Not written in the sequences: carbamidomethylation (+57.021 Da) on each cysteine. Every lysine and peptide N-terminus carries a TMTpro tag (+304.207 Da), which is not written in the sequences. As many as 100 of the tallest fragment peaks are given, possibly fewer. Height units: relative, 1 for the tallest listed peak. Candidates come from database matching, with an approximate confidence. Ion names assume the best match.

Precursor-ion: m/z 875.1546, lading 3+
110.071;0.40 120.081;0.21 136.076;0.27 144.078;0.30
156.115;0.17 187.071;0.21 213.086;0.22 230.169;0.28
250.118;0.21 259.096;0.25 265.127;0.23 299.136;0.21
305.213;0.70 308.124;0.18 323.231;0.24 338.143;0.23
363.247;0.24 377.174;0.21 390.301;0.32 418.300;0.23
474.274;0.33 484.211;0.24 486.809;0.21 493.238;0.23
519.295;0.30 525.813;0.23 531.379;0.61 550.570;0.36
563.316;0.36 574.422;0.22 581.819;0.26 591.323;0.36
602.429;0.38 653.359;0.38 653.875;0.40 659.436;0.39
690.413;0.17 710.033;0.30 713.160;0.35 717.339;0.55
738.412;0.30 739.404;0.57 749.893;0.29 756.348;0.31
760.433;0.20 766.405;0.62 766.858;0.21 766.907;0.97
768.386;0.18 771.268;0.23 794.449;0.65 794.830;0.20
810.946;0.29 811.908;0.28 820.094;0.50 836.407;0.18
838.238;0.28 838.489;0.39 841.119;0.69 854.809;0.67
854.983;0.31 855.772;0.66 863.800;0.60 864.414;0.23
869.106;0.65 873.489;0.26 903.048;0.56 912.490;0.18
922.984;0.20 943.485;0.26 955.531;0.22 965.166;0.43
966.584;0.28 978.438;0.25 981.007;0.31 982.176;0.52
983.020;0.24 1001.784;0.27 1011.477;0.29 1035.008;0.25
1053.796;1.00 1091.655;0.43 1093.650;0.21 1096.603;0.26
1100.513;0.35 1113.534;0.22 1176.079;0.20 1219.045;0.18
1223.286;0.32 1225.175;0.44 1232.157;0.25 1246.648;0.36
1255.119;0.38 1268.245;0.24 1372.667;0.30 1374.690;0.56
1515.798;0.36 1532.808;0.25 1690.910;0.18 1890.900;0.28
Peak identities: 120.081: imm. F, 390.301: a1, 418.300: b1, 531.379: b2, 574.422: a3, 602.429: b3, 653.875: y8 2+, 659.436: b4, 766.907: y10 2+, 983.020: y14 2+, 1091.655: b8, 1515.798: y10-NH3, 1532.808: y10, 1690.910: b13
Peptide call: ILAGLGFDPEMQNRPTQK
Est. probability: 90%
Modifications: only the fixed ones; Formula: C104[13C]14H193N27[15N]4O33S; Calculated mass: 2622.4449 Da; Mass error: -1.1 ppm; Backbone bonds with an ion: 7 of 17; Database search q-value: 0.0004; Protein's organism: Homo sapiens

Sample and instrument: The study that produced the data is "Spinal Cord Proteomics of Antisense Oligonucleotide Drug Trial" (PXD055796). The sample was obtained from Homo sapiens. Sample details: run type: fraction series; material: spinal cord tissue; extract: high-pH reversed-phase peptide fraction; fraction: 28. The enzyme used for digestion was trypsin. Fragment spectra were generated by HCD and measured on Orbitrap Astral.